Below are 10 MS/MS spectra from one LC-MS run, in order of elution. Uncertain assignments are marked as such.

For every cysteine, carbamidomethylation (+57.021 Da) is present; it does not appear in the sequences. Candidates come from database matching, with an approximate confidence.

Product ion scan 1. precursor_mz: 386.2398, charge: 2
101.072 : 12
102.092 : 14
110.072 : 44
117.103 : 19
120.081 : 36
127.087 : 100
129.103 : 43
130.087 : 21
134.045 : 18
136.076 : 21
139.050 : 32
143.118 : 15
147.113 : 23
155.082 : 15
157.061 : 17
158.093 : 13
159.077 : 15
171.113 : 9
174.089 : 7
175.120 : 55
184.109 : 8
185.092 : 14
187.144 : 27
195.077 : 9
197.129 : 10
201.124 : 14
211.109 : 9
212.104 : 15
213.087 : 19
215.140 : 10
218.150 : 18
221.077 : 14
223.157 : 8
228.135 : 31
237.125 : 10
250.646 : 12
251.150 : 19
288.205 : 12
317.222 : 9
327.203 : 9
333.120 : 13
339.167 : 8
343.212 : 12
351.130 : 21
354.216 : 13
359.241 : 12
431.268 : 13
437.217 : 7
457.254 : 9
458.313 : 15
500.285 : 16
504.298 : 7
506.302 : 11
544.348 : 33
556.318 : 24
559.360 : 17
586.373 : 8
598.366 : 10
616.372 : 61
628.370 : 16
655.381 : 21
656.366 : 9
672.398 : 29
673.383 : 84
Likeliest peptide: VQINVAK 0.99
Formula: C34H62N10O10 | Matched intensity: 22%
Peak identities:
* 147.113 = y1
* 218.150 = y2
* 317.222 = y3
* 431.268 = y4
* 544.348 = y5
* 672.398 = y6
* 228.135 = b2
* 129.103 = y1-H2O
* 130.087 = y1-NH3
* 201.124 = y2-NH3
* 655.381 = y6-NH3
* 211.109 = b2-NH3
* 101.072 = imm(Q)

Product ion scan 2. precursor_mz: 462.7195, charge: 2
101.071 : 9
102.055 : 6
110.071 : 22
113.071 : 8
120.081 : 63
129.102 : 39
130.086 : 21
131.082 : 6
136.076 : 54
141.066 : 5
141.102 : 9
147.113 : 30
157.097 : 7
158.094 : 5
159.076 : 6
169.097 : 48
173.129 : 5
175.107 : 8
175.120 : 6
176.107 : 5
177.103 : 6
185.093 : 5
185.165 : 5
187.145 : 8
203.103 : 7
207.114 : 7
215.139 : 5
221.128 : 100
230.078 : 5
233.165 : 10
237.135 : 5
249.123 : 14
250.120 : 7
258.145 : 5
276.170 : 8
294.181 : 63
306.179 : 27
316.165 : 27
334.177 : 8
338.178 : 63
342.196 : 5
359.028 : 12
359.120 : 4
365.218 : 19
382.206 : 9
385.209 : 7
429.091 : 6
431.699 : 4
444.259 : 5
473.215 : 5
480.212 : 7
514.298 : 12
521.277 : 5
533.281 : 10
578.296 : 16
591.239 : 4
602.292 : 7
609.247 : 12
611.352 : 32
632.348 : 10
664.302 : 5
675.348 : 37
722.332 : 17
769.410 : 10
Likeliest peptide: TTLEW[Dioxidation]DK 0.40
Peak identities:
* 147.113 = y1
* 480.212 = y3
* 609.247 = y4
* 722.332 = y5
* 203.103 = b2
* 129.102 = y1-H2O
* 130.086 = y1-NH3
* 591.239 = y4-H2O
* 185.093 = b2-H2O
* 175.107 = a2
* 102.055 = imm(E)

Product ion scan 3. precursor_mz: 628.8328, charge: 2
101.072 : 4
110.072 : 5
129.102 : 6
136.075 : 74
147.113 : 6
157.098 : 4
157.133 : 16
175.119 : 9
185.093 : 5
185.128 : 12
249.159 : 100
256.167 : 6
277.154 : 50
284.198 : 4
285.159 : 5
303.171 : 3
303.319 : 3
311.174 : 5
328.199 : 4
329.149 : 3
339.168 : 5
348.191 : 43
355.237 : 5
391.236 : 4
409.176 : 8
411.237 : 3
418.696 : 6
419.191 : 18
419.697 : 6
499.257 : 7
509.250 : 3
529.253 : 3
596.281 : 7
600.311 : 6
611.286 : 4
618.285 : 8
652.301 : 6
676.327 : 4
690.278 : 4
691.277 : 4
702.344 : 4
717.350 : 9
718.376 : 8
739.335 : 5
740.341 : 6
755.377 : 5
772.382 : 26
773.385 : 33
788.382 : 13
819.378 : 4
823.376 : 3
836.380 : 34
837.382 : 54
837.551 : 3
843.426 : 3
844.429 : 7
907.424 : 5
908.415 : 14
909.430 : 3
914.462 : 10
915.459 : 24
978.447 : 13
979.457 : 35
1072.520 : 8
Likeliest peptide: ALGNLAVNNENK 0.70
Peak identities:
* 147.113 = y1
* 618.285 = y5
* 717.350 = y6
* 788.382 = y7
* 1072.520 = y10
* 185.128 = b2
* 129.102 = y1-H2O
* 499.257 = y9-H2O++
* 339.168 = b4-NH3
* 157.133 = a2

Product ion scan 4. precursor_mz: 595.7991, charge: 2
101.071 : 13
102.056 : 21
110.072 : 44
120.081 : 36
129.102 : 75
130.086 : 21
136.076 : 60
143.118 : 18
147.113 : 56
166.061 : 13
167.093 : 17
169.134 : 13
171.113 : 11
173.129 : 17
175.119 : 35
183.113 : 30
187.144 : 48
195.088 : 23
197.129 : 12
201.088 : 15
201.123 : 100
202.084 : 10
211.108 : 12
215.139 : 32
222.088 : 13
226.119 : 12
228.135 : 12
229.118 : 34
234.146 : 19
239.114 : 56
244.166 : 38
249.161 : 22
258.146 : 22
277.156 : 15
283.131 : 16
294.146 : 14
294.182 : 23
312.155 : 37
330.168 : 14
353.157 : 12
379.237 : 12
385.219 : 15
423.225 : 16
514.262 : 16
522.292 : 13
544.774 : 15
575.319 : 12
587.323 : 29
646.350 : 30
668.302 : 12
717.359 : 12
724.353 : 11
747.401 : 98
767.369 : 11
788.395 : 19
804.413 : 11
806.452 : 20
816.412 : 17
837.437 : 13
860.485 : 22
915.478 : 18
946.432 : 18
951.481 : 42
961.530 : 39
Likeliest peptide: THNLSDVFEK picked at isotope +1 0.99
Formula: C52H80N14O18 | Matched intensity: 30%
Peak identities:
* 147.113 = y1
* 423.225 = y3
* 522.292 = y4
* 724.353 = y6
* 837.437 = y7
* 951.481 = y8
* 544.774 = y9++
* 239.114 = b2
* 353.157 = b3
* 668.302 = b6
* 767.369 = b7
* 129.102 = y1-H2O
* 130.086 = y1-NH3
* 258.146 = y2-H2O
* 102.056 = imm(E)
* 110.072 = imm(H)
* 120.081 = imm(F)

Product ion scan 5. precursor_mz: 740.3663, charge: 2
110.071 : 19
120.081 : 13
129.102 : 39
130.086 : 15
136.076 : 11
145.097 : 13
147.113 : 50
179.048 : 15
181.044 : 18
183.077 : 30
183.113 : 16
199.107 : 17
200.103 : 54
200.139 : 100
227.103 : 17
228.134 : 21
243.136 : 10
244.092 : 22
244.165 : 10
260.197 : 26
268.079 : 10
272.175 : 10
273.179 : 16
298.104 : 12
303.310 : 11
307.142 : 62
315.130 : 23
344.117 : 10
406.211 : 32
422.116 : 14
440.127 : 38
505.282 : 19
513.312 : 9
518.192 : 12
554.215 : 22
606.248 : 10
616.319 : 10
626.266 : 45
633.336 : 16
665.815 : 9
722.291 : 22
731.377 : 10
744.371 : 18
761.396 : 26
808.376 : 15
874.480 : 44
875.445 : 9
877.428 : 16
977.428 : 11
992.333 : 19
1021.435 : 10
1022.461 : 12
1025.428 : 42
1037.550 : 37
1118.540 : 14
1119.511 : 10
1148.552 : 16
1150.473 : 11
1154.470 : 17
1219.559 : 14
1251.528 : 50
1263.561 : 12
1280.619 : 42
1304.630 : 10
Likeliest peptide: AQDQYLQQVVCK 0.99
Formula: C63H102N18O21S | Matched intensity: 39%
Peak identities:
* 147.113 = y1
* 307.142 = y2
* 406.211 = y3
* 505.282 = y4
* 633.336 = y5
* 761.396 = y6
* 874.480 = y7
* 1037.550 = y8
* 1280.619 = y10
* 200.103 = b2
* 315.130 = b3
* 606.248 = b5
* 129.102 = y1-H2O
* 130.086 = y1-NH3
* 616.319 = y5-NH3
* 744.371 = y6-NH3
* 183.077 = b2-NH3
* 298.104 = b3-NH3
* 136.076 = imm(Y)

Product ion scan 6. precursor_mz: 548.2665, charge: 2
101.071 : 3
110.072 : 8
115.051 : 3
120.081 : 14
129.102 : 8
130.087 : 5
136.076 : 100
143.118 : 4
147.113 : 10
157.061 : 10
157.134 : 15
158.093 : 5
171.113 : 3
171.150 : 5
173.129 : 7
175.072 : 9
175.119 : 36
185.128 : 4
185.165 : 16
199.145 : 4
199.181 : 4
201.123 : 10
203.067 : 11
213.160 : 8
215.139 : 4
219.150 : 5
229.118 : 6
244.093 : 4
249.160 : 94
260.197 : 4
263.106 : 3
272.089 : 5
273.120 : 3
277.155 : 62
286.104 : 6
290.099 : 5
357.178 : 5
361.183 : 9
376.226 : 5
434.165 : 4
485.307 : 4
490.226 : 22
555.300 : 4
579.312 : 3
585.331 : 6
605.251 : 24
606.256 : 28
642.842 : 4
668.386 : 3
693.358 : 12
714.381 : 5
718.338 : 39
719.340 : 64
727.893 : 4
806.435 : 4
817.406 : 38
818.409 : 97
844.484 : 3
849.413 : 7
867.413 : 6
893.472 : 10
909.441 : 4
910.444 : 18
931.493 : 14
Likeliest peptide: SDSLNEW[Trp->Kynurenin]IK 0.40
Peak identities:
* 147.113 = y1
* 260.197 = y2
* 579.312 = y4
* 693.358 = y5
* 806.435 = y6
* 893.472 = y7
* 203.067 = b2
* 290.099 = b3
* 129.102 = y1-H2O
* 130.087 = y1-NH3
* 272.089 = b3-H2O
* 175.072 = a2

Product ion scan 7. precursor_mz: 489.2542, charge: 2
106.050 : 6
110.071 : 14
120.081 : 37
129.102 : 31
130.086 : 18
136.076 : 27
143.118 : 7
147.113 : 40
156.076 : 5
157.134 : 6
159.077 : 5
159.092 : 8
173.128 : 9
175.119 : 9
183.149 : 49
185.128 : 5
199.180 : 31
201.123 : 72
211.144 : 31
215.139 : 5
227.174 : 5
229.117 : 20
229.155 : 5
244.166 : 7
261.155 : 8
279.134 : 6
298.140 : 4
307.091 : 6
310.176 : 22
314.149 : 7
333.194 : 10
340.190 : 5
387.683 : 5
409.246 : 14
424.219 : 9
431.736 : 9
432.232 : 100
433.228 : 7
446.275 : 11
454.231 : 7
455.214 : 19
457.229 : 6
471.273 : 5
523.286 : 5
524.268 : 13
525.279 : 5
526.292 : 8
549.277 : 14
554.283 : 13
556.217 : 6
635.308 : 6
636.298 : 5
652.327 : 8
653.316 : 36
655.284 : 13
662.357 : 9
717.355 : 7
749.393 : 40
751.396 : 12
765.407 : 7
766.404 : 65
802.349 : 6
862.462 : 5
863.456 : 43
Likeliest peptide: DLE[Dehydrated]TLYNK 0.45 or DLET[Dehydrated]LYNK 0.40
The site of the modification is ambiguous.
Peak identities, assuming the first:
* 147.113 = y1
* 261.155 = y2
* 424.219 = y3
* 749.393 = y6
* 862.462 = y7
* 431.736 = y7++
* 229.117 = b2
* 554.283 = b5
* 717.355 = b6
* 129.102 = y1-H2O
* 130.086 = y1-NH3
* 201.123 = a2
* 136.076 = imm(Y)

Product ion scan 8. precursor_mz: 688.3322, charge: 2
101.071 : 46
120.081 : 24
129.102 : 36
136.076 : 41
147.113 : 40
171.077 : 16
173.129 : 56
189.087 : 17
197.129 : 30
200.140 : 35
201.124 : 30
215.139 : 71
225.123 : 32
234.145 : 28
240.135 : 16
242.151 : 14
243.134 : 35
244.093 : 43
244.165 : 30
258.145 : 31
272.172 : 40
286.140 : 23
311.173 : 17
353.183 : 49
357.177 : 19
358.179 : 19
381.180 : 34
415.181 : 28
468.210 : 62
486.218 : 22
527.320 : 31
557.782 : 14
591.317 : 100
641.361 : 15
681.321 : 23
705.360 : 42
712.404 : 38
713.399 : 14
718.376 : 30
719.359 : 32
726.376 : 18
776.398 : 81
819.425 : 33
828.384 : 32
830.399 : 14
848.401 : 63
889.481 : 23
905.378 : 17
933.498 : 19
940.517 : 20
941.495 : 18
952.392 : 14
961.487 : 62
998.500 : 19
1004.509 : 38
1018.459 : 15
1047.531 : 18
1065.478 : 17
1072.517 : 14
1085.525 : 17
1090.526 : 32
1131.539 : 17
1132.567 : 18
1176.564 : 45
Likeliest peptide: STTSGLFSNFADK picked at isotope +1 0.90
Formula: C60H91N15O22 | Matched intensity: 11%
Peak identities:
* 147.113 = y1
* 681.321 = y6
* 828.384 = y7
* 998.500 = y9
* 1085.525 = y10
* 189.087 = b2
* 129.102 = y1-H2O
* 171.077 = b2-H2O
* 120.081 = imm(F)

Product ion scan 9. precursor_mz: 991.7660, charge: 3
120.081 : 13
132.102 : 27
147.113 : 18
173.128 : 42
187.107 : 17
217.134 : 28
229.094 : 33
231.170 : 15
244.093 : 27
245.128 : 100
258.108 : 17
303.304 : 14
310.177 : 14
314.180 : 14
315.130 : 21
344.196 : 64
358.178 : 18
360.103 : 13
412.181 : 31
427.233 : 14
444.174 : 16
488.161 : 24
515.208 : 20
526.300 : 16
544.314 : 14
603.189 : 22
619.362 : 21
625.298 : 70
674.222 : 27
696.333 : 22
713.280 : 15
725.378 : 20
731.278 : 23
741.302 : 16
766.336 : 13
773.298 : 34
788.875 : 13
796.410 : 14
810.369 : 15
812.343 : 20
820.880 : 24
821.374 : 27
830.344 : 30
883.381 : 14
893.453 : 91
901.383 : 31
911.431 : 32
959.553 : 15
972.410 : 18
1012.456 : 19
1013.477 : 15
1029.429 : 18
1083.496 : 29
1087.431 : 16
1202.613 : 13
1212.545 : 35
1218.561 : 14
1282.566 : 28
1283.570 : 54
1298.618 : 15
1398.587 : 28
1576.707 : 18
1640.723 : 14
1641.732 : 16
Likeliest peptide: AEQDASEVAADEEPQGETLVADQEDDVI 0.90
Formula: C121H189N31O56 | Matched intensity: 15%
Peak identities:
* 132.102 = y1
* 231.170 = y2
* 444.174 = b4
* 515.208 = b5
* 731.278 = b7
* 830.344 = b8
* 901.383 = b9
* 972.410 = b10
* 1087.431 = b11
* 713.280 = b7-H2O
* 812.343 = b8-H2O
* 883.381 = b9-H2O

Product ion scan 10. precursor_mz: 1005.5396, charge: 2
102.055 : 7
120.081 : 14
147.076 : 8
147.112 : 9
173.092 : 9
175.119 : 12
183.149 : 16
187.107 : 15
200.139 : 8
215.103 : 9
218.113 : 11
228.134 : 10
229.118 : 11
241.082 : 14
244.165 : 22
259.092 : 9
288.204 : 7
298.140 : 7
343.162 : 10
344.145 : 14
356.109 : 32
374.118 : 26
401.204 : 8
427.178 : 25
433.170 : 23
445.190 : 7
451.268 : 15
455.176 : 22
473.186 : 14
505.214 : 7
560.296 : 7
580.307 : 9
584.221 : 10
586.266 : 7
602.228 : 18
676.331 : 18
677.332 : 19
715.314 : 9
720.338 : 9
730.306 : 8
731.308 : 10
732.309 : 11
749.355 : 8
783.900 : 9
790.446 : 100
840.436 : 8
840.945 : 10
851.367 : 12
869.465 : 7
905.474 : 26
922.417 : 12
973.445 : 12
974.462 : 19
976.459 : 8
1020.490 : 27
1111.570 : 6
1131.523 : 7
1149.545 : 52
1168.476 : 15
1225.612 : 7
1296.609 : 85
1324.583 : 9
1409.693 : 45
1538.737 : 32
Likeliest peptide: NLDIPRPSFANLNNLIAQ 0.70
Peak identities:
* 147.076 = y1
* 218.113 = y2
* 228.134 = b2
* 343.162 = b3
* 1111.570 = b10
* 1225.612 = b11
* 783.900 = b14++
* 840.436 = b15++
* 200.139 = a2
* 120.081 = imm(F)
* 840.945 = b15++ 13C

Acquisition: The enzyme used for digestion was trypsin. MS/MS fragmentation: HCD.